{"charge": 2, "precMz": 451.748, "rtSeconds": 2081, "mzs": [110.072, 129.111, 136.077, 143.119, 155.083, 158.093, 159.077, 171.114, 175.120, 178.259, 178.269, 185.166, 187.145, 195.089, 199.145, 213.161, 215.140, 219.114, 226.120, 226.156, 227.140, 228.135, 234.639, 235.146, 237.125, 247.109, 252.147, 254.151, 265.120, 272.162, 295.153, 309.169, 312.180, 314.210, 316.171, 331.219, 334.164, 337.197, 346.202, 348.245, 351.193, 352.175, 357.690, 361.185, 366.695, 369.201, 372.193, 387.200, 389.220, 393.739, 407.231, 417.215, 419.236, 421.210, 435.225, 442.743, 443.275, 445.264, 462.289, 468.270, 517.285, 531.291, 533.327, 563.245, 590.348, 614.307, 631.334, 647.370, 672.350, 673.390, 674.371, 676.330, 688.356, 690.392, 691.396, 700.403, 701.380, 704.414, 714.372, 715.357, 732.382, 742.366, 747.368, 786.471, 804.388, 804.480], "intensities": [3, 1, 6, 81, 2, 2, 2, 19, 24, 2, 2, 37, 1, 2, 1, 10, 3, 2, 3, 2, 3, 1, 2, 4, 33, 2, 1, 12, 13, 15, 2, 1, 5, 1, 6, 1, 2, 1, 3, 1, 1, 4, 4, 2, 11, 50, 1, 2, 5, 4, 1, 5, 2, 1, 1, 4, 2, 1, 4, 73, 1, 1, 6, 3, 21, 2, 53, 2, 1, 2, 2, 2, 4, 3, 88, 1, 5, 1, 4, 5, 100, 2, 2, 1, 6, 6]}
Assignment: GITYVGHR
How sure: almost certain
Competing matches: nothing close
PTMs: none
Share of listed intensity explained: 67%
Protein: FeMo cofactor biosynthesis protein NifB (RHE_PD00229, Q8KLB8)
Protein positions: 406-413
Residues whose order the peaks leave open: G1-I2
Fragment annotation:
175.120  y1
312.180  y2
369.201  y3
468.270  y4
234.639  y4^2+
631.334  y5
316.171  y5^2+
732.382  y6
366.695  y6^2+
171.114  b2
272.162  b3
435.225  b4
158.093  y1-NH3
295.153  y2-NH3
351.193  y3-H2O
352.175  y3-NH3
614.307  y5-NH3
714.372  y6-H2O
715.357  y6-NH3
357.690  y6-H2O^2+
254.151  b3-H2O
417.215  b4-H2O
143.119  a2
407.231  a4
442.743  precursor-H2O^2+
187.145  int IT-CO
195.089  int GH
215.140  int IT
237.125  int TY-CO
247.109  int TY-H2O
265.120  int TY
421.210  int TYVG
110.072  imm. H
136.077  imm. Y

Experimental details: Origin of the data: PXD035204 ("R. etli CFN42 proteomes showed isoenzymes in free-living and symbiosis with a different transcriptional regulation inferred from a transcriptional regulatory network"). The sample was obtained from Rhizobium etli CFN 42. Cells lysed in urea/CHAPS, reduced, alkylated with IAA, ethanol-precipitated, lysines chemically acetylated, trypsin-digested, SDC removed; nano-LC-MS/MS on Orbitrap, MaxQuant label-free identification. Digestion: trypsin. Fragmentation by HCD; spectra measured on LTQ.